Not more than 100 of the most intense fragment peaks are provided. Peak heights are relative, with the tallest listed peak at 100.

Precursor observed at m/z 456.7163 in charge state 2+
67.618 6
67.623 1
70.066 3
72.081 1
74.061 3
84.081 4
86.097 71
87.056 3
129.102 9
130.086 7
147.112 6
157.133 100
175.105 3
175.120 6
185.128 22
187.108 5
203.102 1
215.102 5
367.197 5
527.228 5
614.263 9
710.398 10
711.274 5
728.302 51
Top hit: ALNSC(+57.02)GYK
Confidence in the match: 0.99
Formula: C38H61N11O13S
Monoisotopic mass: 911.4171 Da
Share of listed intensity explained: 87%
Bond coverage: 5 of 7
Protein match: Small ribosomal subunit protein uS11 (rpsK, P59374)
Protein positions: 99-106
Protein's organism: Pseudomonas putida
Assigned peaks:
imm K-17: 84.08
imm L/I: 86.10
imm N: 87.06
y1-18: 129.10
y1-17: 130.09
y1: 147.11
a2: 157.13
b2: 185.13
y3: 367.20
y4: 527.23
y5: 614.26
y6-17: 711.27
y6: 728.30

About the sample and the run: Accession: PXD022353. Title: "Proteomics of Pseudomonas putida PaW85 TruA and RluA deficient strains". The sample was obtained from Pseudomonas putida KT2440. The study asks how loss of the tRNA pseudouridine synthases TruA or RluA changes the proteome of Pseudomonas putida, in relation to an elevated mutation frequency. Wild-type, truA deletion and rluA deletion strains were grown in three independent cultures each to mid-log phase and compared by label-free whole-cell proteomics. Protein digestion was performed with trypsin. The instrument used was LTQ Orbitrap XL.